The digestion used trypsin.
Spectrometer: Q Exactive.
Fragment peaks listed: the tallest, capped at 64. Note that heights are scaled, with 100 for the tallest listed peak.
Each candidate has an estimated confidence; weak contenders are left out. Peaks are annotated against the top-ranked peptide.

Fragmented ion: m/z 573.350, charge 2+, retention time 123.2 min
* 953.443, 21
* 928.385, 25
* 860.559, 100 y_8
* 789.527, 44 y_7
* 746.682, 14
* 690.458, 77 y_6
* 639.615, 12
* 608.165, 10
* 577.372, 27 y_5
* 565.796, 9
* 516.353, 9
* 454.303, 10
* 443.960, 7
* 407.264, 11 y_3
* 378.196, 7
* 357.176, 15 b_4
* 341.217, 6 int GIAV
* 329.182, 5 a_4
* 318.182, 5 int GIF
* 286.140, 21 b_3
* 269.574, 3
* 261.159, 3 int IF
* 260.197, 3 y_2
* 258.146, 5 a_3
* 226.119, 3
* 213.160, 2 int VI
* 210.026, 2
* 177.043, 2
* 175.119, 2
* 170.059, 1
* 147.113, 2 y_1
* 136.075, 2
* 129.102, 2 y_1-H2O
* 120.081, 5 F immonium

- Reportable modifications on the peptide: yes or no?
  No, there is none to report.

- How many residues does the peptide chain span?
  Peptide length = 11 residues.

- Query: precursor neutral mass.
  Using (m/z − 1.00728) × 2, the mass is 1144.685 Da.

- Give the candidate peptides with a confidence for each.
  #1 DGIAVIGIFLK: secure, 98%